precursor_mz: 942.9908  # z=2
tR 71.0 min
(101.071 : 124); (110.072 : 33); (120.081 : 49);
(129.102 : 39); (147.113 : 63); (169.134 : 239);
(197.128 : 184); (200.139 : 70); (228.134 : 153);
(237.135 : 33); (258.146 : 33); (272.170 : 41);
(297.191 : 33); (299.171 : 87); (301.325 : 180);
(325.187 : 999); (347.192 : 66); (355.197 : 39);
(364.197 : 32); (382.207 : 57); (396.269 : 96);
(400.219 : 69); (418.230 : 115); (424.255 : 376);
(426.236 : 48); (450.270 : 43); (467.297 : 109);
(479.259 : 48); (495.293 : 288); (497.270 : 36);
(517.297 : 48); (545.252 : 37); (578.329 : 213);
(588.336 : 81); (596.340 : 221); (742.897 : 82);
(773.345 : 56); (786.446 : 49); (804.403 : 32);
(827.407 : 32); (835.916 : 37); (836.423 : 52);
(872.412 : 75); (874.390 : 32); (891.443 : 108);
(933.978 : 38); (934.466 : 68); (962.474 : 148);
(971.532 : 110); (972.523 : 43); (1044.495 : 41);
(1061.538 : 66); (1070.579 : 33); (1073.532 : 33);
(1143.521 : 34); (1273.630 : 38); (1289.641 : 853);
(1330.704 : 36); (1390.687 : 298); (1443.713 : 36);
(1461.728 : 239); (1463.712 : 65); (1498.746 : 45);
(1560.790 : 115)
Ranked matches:
- PVQVATPMVASSEAVAAEK (prob. 0.99)
Molecular formula: C81H137N21O28S | Error: +0.4 ppm | Matched intensity: 77% | Cleavages seen: 14 of 18 | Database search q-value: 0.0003 | Source protein: Rab11 family-interacting protein 5 (Rab11fip5, Q8R361) | Location: 429-447 | Protein's organism: Mus musculus | Order taken from the database: P1-V2, P7-M8, S12-E13, A17-E18
What each peak is: 101.071: immonium Q | 129.102: y1-H2O | 147.113: y1 | 169.134: a2 | 197.128: b2 | 200.139: internal VQ-CO | 228.134: internal VQ | 258.146: y2-H2O | 297.191: a3 | 299.171: internal QVA | 325.187: b3 | 347.192: y3 | 400.219: y4-H2O | 418.230: y4 | 424.255: b4 | 467.297: a5 | 495.293: b5 | 517.297: y5 | 578.329: b6-H2O | 588.336: y6 | 596.340: b6 | 804.403: y8 | 835.916: y17-H2O++ | 836.423: y17-NH3++ | 891.443: y9 | 933.978: parent-H2O++ | 962.474: y10 | 1061.538: y11 | 1289.641: y13 | 1390.687: y14 | 1443.713: y15-H2O | 1461.728: y15 | 1560.790: y16

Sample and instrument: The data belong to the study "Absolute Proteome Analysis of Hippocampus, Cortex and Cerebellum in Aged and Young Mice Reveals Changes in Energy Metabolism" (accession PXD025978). The material is from Mus musculus. Experimental condition: strain: C57BL/10J; extract: SDS lysate, MED FASP LysC and trypsin digest. The proteins underwent trypsin digestion. Data were collected with HCD fragmentation on Q Exactive HF.